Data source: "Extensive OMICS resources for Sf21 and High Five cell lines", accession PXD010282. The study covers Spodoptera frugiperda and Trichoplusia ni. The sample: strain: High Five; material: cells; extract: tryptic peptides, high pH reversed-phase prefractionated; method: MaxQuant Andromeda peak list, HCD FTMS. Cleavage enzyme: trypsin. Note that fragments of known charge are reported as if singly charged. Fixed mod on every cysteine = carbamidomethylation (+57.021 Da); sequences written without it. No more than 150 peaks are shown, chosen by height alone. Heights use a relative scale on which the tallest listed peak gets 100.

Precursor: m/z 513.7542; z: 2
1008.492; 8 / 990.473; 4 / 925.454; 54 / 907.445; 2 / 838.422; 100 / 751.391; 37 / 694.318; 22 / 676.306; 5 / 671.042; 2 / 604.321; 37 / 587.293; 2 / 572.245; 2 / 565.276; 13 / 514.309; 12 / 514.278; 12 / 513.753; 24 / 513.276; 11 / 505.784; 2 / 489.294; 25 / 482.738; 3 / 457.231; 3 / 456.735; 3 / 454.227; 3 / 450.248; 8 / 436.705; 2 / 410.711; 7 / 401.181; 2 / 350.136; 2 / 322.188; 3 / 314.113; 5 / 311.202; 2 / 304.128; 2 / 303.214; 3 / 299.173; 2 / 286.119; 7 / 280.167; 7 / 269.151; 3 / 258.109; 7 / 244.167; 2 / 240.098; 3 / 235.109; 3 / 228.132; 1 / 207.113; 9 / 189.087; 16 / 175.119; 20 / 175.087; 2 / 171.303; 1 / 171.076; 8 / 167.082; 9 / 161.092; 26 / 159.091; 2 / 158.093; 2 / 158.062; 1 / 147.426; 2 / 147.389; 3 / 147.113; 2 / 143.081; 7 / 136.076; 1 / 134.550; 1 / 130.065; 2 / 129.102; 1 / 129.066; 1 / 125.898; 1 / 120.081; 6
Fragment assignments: 175.119 y1, 303.214 y2, 489.294 y3, 604.321 y4, 751.391 y5, 838.422 y6, 925.454 y7, 189.087 b2, 158.093 y1-NH3, 587.293 y4-NH3, 410.711 y6-H2O 2+, 907.445 y7-H2O, 454.227 y7-H2O 2+, 171.076 b2-H2O, 258.109 b3-H2O, 161.092 a2, 513.753 p 2+, 207.113 int SF-CO, 235.109 int SF, 350.136 int SFD, 120.081 immonium F, 159.091 immonium W
Top hit: TSSFDWKR
Probability: 0.99
Could also be: nothing close
Mods: none
Chemical formula: C46H67N13O14
Calculated monoisotopic mass: 1025.4930 Da
Precursor mass error: +0.8 ppm
Share of listed intensity explained: 68%
Bond coverage: 7 of 7
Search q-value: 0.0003
Species: Trichoplusia ni